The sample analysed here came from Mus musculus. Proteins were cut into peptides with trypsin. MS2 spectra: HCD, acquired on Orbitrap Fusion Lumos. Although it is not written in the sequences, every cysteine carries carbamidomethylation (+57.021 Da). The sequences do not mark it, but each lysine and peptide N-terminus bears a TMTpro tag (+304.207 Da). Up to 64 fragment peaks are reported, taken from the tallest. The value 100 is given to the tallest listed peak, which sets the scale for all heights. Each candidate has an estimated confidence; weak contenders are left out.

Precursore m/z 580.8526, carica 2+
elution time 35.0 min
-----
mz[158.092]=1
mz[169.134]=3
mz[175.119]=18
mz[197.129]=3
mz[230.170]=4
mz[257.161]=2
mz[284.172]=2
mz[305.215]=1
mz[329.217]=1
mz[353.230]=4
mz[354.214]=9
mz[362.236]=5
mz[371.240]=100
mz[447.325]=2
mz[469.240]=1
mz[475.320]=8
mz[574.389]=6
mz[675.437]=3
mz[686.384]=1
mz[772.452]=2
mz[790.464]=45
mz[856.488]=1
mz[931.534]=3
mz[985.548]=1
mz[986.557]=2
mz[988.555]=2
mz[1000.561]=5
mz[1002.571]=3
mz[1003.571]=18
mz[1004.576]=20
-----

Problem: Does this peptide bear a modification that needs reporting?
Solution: No modification to report.

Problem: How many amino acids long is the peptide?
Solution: The peptide is 8 residues long.

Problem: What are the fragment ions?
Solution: 175.119 y_1 +R, 371.240 y_3 +PV, 686.384 y_6 +VTD, 362.236 b_1 +G, 475.320 b_2 +I, 574.389 b_3 +V, 675.437 b_4 +T, 790.464 b_5 +D, 158.092 y_1-NH3, 257.161 y_2-NH3, 353.230 y_3-H2O, 354.214 y_3-NH3, 469.240 y_4-NH3, 772.452 b_5-H2O, 447.325 a_2, 169.134 int PV-CO, 197.129 int PV, 305.215 whole tag

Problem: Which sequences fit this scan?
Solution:
1. GIVTDPVR [0.98]

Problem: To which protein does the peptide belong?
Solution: Nidogen-1 (Nid1, P10493), residues 1066 to 1073.

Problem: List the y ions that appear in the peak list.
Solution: y1, y3 and y6.